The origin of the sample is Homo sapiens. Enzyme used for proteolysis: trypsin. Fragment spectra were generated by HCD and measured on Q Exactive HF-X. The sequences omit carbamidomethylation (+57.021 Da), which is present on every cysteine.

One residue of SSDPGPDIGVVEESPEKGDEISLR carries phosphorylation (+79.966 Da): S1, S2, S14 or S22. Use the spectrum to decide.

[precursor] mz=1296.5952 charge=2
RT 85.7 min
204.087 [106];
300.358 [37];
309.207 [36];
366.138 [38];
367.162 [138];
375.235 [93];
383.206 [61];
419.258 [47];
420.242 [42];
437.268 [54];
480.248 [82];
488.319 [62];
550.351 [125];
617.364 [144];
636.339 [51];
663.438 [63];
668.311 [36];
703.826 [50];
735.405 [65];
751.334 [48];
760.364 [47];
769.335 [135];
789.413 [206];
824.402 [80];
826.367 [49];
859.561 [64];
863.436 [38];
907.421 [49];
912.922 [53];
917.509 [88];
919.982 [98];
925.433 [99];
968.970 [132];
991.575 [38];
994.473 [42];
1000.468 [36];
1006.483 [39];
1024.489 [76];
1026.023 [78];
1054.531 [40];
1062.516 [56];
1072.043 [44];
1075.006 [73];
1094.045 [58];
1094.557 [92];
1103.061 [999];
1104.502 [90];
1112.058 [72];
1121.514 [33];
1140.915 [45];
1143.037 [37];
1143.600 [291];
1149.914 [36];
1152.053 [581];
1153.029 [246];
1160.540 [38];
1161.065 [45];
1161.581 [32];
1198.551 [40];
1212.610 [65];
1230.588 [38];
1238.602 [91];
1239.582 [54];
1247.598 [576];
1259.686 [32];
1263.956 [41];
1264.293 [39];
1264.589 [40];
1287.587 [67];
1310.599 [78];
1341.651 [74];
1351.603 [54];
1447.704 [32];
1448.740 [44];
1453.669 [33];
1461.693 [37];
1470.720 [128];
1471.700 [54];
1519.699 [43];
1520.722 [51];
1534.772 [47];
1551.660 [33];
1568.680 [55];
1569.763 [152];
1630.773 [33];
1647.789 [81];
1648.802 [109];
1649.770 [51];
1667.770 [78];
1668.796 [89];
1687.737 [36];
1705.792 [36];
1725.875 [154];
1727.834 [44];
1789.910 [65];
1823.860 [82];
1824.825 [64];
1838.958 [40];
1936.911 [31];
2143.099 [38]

Putting the modification on S14 matches y5 at 617.364, y7 at 789.413 and y10 at 1143.600; putting it on S22 does not. Ion(s) b8 at 769.335, y17++ at 968.970 and y21++ at 1152.053: match for S14, no match for S2. Compatible with b8 at 769.335, y17++ at 968.970 and y21++ at 1152.053: S14. Not compatible: S1. It is on S14, making the peptide SSDPGPDIGVVEES(ph)PEKGDEISLR.

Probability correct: 99%
Peak identities:
367.162  internal-DPGP
375.235  y3
480.248  internal-PGPDI
488.319  y4
617.364  y5
751.334  b8-H2O
769.335  b8
789.413  y7
826.367  b9
863.436  y16-H3PO4++
907.421  b10-H2O
917.509  y8
919.982  y17-H3PO4++
925.433  b10
968.970  y17++
1006.483  b11-H2O
1024.489  b11
1026.023  y19-H3PO4++
1054.531  y20-H3PO4++
1075.006  y19++
1103.061  y21-H3PO4++
1143.037  y21-H2O++
1143.600  y10
1152.053  y21++
1160.540  b23-H3PO4++
1212.610  y11-H3PO4
1247.598  p-H3PO4++
1264.589  b13-H2O
1287.587  p-H2O++
1310.599  y11
1341.651  y12-H3PO4
1351.603  b14-H3PO4
1470.720  y13-H3PO4
1551.660  y13-NH3
1568.680  y13
1569.763  y14-H3PO4
1649.770  y14-H2O
1667.770  y14
1705.792  b17-H3PO4
1725.875  y16-H3PO4
1823.860  y16
1838.958  y17-H3PO4
1936.911  y17